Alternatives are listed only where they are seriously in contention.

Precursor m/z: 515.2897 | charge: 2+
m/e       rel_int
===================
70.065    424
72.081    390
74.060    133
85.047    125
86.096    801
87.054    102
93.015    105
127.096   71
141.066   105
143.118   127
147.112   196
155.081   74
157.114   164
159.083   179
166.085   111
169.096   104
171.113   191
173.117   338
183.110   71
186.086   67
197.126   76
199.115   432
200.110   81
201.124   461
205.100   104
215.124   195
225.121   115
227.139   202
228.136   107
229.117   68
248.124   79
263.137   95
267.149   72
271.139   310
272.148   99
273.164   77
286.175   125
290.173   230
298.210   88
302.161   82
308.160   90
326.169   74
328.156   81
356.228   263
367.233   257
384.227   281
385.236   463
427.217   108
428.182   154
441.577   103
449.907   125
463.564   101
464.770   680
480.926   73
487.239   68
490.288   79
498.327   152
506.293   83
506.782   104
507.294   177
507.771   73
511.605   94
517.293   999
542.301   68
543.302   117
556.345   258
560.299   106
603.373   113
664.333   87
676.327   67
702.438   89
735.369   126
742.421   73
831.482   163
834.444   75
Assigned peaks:
y1+ +K 147.112
y4+ +ETL 490.288
y5+ +L 603.373
y6+ +V 702.438
y7+ +E 831.482
y8++ +P 464.770
b4+ 427.217
a1+ 74.060
a2+ 171.113
parent-H2O++ 506.293
parent-NH3++ 506.782
internal PEV-H2O 308.160
internal PEV 326.169
imm. P 70.065
imm. V 72.081
imm. L/I 86.096
Best hit: TPEVLETLK 0.90
Share of listed intensity explained: 29%
Source protein: Ubiquinol-cytochrome c reductase iron-sulfur subunit (petA, G4T0P9)
Protein positions: 78-86
Protein's organism: Methylotuvimicrobium alcaliphilum
Precursor neutral mass: 1028.565 Da
Order not shown by the fragments: E6-L8

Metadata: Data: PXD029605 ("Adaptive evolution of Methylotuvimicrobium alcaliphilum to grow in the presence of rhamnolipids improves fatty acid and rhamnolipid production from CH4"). organism=Methylotuvimicrobium alcaliphilum 20Z. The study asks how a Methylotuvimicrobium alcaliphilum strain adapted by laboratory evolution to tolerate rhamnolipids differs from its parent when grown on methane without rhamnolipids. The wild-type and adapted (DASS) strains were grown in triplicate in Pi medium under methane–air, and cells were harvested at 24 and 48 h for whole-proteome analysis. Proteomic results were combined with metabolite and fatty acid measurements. Proteins were cut into peptides with trypsin. Source instrument: 6550 iFunnel Q-TOF LC/MS.